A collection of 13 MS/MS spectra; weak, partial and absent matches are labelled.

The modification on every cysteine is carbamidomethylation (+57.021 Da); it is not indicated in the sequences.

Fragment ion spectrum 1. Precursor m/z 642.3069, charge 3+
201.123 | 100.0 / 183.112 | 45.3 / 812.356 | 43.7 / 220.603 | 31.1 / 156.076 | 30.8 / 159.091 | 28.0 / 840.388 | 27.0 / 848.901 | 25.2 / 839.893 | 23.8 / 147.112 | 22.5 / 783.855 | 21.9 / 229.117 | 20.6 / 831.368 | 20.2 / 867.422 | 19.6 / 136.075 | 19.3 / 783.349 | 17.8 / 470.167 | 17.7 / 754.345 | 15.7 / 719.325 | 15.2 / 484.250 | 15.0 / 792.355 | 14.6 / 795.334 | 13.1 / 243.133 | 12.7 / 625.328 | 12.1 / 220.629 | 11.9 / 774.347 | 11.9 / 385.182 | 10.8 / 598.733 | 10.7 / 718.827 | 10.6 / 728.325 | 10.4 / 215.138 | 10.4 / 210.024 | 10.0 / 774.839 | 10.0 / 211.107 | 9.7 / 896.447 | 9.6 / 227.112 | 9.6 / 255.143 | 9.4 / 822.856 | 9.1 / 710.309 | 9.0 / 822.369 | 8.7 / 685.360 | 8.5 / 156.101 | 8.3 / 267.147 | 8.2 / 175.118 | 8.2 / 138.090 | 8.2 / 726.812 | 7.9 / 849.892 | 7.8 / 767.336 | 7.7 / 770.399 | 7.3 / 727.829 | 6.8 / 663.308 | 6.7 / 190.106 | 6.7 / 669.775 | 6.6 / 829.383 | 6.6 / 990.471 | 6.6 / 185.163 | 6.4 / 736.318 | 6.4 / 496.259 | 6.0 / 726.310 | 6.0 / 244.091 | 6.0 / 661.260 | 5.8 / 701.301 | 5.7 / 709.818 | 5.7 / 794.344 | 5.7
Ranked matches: none found

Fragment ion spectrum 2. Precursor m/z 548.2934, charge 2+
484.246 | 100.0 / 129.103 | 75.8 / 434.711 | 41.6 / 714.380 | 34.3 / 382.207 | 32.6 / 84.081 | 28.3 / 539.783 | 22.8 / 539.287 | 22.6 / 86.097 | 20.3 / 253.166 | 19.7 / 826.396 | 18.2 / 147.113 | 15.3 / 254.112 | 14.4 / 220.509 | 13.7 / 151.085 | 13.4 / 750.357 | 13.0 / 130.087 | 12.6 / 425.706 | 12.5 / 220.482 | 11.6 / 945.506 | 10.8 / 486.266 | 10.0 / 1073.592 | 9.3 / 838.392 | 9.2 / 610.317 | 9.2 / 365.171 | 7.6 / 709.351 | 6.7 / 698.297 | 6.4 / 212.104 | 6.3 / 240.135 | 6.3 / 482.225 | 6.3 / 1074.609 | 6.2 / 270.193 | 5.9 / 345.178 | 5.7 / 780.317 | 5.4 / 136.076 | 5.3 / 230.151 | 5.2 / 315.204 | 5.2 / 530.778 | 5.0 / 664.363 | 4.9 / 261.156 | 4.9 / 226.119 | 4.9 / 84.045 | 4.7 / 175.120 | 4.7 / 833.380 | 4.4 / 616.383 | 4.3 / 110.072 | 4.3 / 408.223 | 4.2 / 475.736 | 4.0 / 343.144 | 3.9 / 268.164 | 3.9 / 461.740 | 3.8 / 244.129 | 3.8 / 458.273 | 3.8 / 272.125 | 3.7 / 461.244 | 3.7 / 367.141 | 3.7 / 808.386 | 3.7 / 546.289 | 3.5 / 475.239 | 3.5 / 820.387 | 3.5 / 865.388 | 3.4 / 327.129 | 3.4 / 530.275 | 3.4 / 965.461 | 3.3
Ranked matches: no confident match

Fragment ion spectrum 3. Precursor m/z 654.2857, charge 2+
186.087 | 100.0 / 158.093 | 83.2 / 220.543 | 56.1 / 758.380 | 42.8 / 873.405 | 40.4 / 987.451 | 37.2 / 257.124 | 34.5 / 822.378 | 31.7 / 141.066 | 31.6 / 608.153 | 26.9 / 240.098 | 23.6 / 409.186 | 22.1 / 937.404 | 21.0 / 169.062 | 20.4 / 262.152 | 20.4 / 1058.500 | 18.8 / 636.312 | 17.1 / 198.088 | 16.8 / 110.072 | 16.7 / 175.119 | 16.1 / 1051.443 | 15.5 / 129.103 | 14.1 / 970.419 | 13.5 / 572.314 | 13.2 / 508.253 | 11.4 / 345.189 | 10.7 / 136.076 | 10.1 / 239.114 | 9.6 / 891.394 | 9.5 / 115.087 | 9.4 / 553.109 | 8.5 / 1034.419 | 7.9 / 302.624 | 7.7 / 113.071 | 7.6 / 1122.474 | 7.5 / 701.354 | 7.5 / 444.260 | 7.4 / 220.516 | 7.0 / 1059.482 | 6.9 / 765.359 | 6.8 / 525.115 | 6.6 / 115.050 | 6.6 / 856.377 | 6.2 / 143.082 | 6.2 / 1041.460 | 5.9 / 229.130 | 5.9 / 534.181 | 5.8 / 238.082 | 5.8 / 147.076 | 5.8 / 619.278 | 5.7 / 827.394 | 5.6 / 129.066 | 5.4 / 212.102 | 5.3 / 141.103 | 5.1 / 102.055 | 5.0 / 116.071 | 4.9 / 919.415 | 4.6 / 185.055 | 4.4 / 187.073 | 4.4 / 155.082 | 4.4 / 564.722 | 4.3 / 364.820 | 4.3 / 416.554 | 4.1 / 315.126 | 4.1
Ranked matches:
1) NAANN(+0.98)GEQVM(+15.99)SR (99%)
Fragment matches:
mz,ion
102.055,imm(E)
115.087,internal AA-CO
143.082,internal AA
158.093,a2
169.062,b2-NH3
175.119,y1
186.087,b2
187.073,internal GE
229.130,a3
239.114,b3-H2O
240.098,b3-NH3
257.124,b3
262.152,y2
345.189,y3-CH4SO
409.186,y3
444.260,y4-CH4SO
508.253,y4
572.314,y5-CH4SO
619.278,y5-NH3
636.312,y5
701.354,y6-CH4SO
758.380,y7-CH4SO
765.359,y6
822.378,y7
873.405,y8-CH4SO
937.404,y8
987.451,y9-CH4SO
1034.419,y9-NH3
1051.443,y9
1122.474,y10

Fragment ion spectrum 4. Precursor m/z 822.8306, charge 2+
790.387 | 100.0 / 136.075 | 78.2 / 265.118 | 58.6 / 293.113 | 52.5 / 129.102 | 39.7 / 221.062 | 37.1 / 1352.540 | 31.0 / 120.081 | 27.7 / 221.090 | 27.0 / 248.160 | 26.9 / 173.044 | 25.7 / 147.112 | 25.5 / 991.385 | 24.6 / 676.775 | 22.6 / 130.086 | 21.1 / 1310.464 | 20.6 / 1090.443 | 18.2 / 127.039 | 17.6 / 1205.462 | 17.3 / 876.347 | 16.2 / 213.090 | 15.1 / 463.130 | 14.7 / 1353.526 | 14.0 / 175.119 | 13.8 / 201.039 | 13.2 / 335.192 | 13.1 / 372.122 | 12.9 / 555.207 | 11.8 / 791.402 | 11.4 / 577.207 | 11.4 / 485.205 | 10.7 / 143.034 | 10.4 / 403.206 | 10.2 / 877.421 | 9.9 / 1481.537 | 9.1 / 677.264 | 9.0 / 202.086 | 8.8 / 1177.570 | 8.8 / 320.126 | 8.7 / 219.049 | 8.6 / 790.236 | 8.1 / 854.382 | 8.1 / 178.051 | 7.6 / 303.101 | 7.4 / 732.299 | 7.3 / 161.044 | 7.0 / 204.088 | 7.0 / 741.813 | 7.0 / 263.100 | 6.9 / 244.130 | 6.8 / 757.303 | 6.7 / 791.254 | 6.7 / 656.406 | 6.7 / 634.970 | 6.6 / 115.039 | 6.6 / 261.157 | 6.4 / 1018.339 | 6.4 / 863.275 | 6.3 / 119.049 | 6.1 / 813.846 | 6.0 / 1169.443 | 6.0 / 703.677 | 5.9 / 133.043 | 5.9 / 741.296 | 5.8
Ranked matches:
1) YEFDVDSSETDSTK + a sodium ion in place of a proton (+21.982 Da) (site open) (90%)
Fragment matches:
mz,ion
120.081,imm(F)
129.102,y1-H2O
130.086,y1-NH3
136.075,imm(Y)
147.112,y1
248.160,y2
263.100,internal FD
265.118,a2
293.113,b2
335.192,y3
555.207,b4
676.775,y12++
741.296,y13++
876.347,y8
991.385,y9
1090.443,y10
1310.464,b11
1352.540,y12

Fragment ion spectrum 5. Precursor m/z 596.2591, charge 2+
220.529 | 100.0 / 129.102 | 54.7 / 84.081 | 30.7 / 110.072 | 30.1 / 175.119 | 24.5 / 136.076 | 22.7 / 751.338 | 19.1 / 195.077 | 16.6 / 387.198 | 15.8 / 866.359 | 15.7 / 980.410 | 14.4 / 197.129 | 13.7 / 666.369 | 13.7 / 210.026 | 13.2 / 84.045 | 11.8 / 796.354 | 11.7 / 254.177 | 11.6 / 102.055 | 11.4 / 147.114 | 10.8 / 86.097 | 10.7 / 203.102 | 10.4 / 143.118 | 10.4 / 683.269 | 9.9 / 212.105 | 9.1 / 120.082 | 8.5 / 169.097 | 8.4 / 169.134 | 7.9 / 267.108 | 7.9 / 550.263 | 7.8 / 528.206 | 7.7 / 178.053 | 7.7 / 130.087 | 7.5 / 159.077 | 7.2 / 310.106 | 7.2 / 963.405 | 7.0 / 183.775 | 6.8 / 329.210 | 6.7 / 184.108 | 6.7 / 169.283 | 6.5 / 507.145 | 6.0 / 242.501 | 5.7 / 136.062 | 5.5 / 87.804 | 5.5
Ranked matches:
1) NPNN(+0.98)SNYPDR (90%)
2) NPN(+0.98)NSNYPDR (5%)
The peaks do not settle the modification site.
Fragment matches (top candidate):
mz,ion
136.076,imm(Y)
175.119,y1
184.108,a2
195.077,b2-NH3
212.105,b2
387.198,y3
528.206,b5
550.263,y4
751.338,y6
866.359,y7
980.410,y8

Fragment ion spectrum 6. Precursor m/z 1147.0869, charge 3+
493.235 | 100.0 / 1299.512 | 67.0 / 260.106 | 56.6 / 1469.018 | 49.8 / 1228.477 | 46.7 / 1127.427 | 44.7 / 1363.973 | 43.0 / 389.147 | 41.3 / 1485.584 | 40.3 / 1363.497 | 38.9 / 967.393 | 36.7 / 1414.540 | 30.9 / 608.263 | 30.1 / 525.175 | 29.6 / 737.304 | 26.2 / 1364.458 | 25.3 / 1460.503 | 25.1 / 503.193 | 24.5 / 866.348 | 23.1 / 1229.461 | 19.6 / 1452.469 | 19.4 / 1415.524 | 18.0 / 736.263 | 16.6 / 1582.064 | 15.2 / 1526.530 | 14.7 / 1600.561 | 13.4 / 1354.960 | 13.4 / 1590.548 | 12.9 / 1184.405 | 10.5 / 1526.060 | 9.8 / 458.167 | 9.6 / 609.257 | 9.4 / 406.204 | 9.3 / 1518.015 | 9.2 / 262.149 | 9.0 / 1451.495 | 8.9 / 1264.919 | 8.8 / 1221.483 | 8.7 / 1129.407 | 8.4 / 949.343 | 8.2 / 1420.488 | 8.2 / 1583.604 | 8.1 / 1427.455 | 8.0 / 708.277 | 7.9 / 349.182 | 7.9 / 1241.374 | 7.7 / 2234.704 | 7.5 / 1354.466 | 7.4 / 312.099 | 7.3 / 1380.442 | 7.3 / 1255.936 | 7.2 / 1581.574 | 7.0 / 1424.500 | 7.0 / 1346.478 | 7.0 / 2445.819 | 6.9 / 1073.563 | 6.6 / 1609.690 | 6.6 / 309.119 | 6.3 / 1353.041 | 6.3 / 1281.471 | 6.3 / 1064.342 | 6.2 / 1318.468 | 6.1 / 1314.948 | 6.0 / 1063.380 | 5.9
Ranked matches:
1) CVENPNPTCNENNGGCDADATCTEEDSGSSR plus a sodium ion in place of a proton (+21.982 Da), site not determined (90%)
Fragment matches:
mz,ion
260.106,b2
262.149,y2
349.182,y3
389.147,b3
406.204,y4
493.235,y5
503.193,b4
608.263,y6
737.304,y7
866.348,y8
967.393,y9
1127.427,y10
1184.405,y22++
1228.477,y11
1255.936,y23-NH3++
1299.512,y12
1314.948,y24++
1354.466,y25-H2O++
1354.960,y25-NH3++
1363.497,y25++
1414.540,y13
1420.488,y26++
1460.503,y27-NH3++
1469.018,y27++
1485.584,y14
1526.060,y28++
1581.574,y29-H2O++
1582.064,y29-NH3++
1590.548,y29++

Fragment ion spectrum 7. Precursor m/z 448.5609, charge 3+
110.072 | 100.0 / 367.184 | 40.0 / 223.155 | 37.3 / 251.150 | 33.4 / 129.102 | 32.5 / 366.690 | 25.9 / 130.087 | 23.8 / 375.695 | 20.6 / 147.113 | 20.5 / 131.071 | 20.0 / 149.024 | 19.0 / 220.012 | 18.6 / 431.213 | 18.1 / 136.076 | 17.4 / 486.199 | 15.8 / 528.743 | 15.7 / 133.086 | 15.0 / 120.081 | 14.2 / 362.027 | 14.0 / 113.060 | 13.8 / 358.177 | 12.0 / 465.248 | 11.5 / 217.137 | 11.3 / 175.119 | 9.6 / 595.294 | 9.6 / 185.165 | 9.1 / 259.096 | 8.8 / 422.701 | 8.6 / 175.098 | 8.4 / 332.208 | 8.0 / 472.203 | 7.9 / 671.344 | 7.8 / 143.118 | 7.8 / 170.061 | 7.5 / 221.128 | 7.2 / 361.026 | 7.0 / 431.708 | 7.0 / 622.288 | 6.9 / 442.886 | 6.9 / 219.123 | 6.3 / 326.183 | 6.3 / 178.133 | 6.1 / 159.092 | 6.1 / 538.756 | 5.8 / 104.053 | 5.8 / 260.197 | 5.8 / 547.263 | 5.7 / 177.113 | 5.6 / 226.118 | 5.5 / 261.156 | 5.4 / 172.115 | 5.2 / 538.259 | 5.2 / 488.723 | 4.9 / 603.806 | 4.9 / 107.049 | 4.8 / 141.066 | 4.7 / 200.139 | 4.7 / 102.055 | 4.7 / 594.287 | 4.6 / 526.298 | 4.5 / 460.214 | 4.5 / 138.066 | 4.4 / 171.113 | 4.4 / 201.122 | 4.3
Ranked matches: no reliable match

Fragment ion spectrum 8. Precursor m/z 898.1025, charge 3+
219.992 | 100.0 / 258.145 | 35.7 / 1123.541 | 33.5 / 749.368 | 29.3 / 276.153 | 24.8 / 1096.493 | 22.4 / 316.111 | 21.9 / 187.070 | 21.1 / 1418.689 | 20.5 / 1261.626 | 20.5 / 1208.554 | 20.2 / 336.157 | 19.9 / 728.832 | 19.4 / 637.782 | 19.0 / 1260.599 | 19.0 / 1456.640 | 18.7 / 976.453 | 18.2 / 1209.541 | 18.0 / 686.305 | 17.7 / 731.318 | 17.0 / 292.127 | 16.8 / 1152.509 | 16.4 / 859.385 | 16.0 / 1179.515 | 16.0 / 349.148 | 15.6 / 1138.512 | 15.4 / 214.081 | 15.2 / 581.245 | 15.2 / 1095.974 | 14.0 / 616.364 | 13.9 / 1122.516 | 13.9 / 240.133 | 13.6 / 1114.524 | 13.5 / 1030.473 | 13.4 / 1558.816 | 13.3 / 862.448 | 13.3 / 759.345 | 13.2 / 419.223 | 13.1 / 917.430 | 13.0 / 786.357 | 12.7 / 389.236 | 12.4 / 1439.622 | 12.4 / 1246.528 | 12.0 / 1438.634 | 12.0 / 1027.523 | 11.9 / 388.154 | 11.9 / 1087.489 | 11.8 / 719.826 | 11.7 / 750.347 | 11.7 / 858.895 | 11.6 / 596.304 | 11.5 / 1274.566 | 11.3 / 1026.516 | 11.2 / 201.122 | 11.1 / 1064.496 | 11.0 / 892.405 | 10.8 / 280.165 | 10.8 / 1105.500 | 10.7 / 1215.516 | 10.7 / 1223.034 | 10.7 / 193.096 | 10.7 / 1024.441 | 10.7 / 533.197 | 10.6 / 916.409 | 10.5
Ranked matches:
1) VGYQADKVDFIPISGFEGDNLIEK with a calcium ion in place of two protons (+37.947 Da); the site is not settled (40%)
Fragment matches:
mz,ion
258.145,y2-H2O
276.153,y2
292.127,internal SGF
349.148,internal GYQ
389.236,y3
581.245,b10++
616.364,y5
637.782,b11++
686.305,b12++
786.357,b14++
892.405,parent-NH3+++
916.409,y16++
917.430,y8
1064.496,y9
1087.489,b20-NH3++
1095.974,b20++
1114.524,y20-NH3++
1152.509,b21++
1208.554,y11
1274.566,b11
1418.689,y13

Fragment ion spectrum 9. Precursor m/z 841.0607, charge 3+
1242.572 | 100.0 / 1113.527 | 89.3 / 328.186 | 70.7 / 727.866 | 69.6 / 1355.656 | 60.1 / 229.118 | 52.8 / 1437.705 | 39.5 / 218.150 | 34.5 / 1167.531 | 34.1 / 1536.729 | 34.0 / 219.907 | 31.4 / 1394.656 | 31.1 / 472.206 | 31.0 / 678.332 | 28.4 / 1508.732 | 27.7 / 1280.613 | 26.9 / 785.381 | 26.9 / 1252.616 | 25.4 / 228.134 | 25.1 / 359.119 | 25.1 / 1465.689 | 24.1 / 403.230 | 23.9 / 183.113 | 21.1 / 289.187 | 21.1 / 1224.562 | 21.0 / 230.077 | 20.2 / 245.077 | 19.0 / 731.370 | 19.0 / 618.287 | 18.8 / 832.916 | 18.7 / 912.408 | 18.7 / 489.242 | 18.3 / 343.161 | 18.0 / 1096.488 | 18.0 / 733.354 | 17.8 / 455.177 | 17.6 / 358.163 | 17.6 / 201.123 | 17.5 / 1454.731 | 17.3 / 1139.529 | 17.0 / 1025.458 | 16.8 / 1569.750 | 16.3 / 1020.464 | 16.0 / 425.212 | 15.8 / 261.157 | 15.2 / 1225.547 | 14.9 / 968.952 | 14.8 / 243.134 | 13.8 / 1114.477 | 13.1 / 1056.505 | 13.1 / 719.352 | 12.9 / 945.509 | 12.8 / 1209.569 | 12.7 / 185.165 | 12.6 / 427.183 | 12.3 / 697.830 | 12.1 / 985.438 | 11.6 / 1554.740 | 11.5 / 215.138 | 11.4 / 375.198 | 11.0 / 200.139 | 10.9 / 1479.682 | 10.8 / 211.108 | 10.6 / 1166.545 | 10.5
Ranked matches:
1) INDELLTDQGPNEDTLLENNNK and a sodium ion in place of a proton (+21.982 Da), position not fixed by the fragments (90%)
Fragment matches:
mz,ion
200.139,a2
211.108,b2-NH3
228.134,b2
261.157,y2
343.161,b3
375.198,y3
455.177,b4-NH3
472.206,b4
489.242,y4
618.287,y5
731.370,y6
912.408,y16++
945.509,y8
968.952,y17++
1479.682,y13

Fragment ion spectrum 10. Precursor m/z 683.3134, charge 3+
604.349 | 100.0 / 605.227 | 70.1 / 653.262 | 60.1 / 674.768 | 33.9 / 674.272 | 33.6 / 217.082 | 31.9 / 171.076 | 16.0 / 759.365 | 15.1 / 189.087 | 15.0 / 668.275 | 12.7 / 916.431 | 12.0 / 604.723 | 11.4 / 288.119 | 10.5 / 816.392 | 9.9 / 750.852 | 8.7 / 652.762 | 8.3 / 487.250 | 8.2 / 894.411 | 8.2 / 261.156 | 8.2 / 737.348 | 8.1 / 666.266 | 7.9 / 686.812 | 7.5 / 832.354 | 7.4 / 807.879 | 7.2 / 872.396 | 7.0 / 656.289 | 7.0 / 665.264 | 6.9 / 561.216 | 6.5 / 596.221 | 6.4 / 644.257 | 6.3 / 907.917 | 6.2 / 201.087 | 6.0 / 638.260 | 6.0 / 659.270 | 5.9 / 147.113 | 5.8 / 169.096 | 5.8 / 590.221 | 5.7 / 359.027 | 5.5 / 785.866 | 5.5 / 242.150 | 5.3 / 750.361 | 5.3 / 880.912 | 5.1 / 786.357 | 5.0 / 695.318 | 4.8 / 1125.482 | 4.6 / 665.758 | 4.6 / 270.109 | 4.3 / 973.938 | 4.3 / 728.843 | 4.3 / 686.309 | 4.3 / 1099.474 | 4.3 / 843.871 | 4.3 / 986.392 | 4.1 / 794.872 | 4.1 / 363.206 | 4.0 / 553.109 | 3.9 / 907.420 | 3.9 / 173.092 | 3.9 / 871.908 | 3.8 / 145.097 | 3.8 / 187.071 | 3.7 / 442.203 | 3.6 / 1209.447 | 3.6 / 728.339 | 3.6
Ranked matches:
1) TDAENPTTGSKPNPLPENK with a calcium ion in place of two protons (+37.947 Da); the site is not settled (40%)
Fragment matches:
mz,ion
147.113,y1
189.087,a2
217.082,b2
261.156,y2
270.109,b3-H2O
288.119,b3
750.361,y14-H2O++
750.852,y14-NH3++
759.365,y14++
807.879,y15-NH3++
816.392,y15++
832.354,y7-NH3
871.908,y16-H2O++
872.396,y16-NH3++
880.912,y16++
907.420,y17-H2O++
907.917,y17-NH3++
916.431,y17++
973.938,y18++

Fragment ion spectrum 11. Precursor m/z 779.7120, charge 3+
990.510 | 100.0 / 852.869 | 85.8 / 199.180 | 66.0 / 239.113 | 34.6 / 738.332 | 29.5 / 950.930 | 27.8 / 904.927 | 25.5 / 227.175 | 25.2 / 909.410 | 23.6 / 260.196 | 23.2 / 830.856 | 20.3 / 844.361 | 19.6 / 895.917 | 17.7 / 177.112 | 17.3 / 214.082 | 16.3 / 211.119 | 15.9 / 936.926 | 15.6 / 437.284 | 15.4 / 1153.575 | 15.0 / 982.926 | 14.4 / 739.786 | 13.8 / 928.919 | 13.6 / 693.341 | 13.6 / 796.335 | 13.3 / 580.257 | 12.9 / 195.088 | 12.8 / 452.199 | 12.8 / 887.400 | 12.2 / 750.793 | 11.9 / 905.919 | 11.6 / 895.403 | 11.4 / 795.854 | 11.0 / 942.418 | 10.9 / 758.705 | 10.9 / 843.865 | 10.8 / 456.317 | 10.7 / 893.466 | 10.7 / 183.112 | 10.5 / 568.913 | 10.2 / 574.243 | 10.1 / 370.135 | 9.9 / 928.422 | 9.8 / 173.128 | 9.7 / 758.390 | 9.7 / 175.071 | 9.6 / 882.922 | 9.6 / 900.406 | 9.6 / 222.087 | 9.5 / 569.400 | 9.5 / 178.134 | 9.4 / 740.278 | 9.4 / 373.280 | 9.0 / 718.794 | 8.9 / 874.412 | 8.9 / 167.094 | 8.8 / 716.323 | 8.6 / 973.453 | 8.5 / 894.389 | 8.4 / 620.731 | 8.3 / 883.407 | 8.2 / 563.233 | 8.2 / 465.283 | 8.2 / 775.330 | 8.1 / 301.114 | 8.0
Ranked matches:
1) IITHPNFNGNTLDNDIM(+15.99)LIK + a calcium ion in place of two protons (+37.947 Da) (site open) (40%)
Fragment matches:
mz,ion
199.180,a2
227.175,b2
260.196,y2
373.280,y3
437.284,a4
456.317,y4-CH4SO
465.283,b4
569.400,y5-CH4SO
738.332,b13++
843.865,b15-H2O++
844.361,b15-NH3++
852.869,b15++
900.406,b16-H2O++
904.927,y16-CH4SO++
909.410,b16++
936.926,y16++
982.926,b17++

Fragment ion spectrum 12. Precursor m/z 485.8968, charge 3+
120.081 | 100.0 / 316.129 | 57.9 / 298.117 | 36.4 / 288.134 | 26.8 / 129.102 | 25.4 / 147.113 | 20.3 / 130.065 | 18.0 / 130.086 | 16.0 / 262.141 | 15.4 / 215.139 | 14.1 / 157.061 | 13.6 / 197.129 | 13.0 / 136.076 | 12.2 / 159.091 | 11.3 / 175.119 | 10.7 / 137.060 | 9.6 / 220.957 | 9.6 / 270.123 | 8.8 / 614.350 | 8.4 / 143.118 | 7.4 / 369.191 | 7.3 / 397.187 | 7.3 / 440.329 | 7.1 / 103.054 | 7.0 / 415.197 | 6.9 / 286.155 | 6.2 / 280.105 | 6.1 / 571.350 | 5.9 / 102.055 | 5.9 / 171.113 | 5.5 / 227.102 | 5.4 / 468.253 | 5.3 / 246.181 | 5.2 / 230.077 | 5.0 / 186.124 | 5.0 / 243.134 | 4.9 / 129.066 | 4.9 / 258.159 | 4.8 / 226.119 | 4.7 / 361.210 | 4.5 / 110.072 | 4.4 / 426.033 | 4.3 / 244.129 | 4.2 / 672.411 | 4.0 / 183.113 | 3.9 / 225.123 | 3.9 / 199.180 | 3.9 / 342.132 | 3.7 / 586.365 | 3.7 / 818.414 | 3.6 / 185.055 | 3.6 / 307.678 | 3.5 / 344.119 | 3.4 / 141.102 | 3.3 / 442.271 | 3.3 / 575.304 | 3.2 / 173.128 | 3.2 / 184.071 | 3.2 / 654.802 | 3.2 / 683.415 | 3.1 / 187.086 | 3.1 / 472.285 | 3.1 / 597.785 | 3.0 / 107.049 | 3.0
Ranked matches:
1) FNN(+0.98)NFDKDVVDK (50%)
2) FNNN(+0.98)FDKDVVDK (40%)
3) FN(+0.98)NNFDKDVVDK (10%)
The peaks do not settle the modification site.
Fragment matches (top candidate):
mz,ion
120.081,imm(F)
129.102,y1-H2O
130.086,y1-NH3
147.113,y1
244.129,y2-H2O
262.141,y2
344.119,internal NN(+0.98)N
361.210,y3
442.271,y4-H2O
575.304,y5
597.785,b10++
654.802,y11++
818.414,y7

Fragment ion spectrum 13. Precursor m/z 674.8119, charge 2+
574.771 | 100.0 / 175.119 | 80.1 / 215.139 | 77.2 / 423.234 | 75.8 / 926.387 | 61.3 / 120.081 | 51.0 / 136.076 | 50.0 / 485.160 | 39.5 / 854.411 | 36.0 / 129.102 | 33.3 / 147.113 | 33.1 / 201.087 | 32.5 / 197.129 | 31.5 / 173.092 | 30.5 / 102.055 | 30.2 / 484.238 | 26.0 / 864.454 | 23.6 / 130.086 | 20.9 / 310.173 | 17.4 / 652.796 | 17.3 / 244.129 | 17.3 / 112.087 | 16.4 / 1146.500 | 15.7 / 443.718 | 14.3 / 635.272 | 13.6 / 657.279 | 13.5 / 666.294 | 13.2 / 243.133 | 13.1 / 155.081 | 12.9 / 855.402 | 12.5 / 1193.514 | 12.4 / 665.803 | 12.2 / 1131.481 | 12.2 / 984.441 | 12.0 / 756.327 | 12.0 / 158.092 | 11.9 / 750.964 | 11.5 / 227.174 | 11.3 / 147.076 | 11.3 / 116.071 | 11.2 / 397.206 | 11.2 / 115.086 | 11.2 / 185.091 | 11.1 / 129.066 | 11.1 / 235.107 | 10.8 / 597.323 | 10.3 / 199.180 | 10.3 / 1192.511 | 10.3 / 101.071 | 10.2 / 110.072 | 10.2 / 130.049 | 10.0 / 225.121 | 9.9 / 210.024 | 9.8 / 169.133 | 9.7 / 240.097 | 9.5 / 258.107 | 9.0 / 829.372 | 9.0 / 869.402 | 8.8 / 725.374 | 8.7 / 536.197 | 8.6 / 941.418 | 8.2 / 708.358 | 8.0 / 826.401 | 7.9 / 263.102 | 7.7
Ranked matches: unidentified

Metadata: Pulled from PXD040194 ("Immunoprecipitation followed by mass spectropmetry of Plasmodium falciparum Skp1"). The sample was prepared from Plasmodium falciparum 3D7. enzyme=trypsin. Instrument: Q Exactive HF; fragmentation: HCD.